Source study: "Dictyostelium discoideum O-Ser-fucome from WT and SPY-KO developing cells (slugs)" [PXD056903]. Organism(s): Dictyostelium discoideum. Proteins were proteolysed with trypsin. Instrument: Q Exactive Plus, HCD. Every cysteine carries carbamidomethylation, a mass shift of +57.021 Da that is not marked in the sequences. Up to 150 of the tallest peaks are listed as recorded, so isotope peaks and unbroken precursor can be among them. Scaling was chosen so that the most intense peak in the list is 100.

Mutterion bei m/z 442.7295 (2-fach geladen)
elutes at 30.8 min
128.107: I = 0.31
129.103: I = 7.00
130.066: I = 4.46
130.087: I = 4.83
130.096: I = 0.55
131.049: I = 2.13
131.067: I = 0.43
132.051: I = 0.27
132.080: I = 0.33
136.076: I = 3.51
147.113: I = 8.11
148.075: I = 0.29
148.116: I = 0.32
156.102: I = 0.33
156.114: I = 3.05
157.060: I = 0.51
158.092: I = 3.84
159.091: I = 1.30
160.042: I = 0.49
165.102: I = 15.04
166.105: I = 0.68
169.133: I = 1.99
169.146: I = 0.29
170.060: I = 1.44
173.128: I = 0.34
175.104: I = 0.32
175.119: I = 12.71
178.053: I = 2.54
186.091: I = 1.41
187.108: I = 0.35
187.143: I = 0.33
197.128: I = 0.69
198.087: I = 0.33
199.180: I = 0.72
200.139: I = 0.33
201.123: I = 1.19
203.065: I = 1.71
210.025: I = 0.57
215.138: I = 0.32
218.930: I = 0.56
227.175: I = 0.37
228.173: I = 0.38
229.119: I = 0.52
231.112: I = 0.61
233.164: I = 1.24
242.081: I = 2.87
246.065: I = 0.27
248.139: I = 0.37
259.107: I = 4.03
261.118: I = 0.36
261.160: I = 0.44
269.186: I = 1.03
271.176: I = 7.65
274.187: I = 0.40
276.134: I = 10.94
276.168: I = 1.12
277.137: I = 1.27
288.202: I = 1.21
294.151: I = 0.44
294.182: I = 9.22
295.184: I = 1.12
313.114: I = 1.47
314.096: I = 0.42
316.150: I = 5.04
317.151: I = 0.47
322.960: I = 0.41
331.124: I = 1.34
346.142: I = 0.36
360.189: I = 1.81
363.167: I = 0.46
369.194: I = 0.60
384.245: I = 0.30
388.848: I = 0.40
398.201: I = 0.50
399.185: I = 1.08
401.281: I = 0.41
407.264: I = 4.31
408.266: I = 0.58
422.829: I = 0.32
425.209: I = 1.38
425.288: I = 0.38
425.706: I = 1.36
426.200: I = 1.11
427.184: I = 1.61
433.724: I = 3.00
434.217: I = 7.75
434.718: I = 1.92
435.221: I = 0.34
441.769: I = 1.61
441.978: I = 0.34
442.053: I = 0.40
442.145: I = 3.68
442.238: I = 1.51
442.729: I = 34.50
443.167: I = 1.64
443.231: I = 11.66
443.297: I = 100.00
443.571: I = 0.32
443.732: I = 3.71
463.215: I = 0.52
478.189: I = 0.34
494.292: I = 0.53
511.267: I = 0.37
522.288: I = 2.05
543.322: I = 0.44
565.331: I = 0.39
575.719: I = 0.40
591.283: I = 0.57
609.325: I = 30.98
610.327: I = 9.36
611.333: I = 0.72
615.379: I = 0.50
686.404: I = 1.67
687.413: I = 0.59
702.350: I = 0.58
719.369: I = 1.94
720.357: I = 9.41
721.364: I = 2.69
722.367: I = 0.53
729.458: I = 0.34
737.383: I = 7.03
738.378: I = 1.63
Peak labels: 147.113 [y1] | 294.182 [y2] | 407.264 [y3] | 522.288 [y4] | 609.325 [y5] | 737.383 [y6] | 369.194 [y6++] | 276.134 [b2] | 363.167 [b3] | 478.189 [b4] | 591.283 [b5] | 129.103 [y1-H2O] | 130.087 [y1-NH3] | 719.369 [y6-H2O] | 720.357 [y6-NH3] | 360.189 [y6-H2O++] | 259.107 [b2-NH3] | 346.142 [b3-NH3] | 248.139 [a2] | 433.724 [precursor-H2O++] | 434.217 [precursor-NH3++] | 442.729 [precursor++] | 201.123 [int DL-CO] | 203.065 [int SD] | 229.119 [int DL] | 233.164 [int LF-CO] | 261.160 [int LF] | 313.114 [int QSD-H2O] | 316.150 [int SDL] | 331.124 [int QSD] | 148.116 [y1 isotope] | 277.137 [b2 isotope] | 295.184 [y2 isotope] | 317.151 [int SDL isotope] | 408.266 [y3 isotope] | 434.718 [precursor-NH3++ isotope] | 435.221 [precursor-NH3++ 2nd isotope] | 443.231 [precursor++ isotope] | 443.732 [precursor++ 2nd isotope] | 610.327 [y5 isotope] | 611.333 [y5 2nd isotope] | 721.364 [y6-NH3 isotope] | 722.367 [y6-NH3 2nd isotope]
Possible peptides:
1. FQSDLFK (confident, 99%)
Chemical formula: C42H61N9O12
Theoretical neutral mass: 883.4440 Da
Protein match: Large ribosomal subunit protein eL32 (rpl32, Q55AB5)
Protein positions: 21-27
Species: Dictyostelium discoideum
Stretches of unproven order: none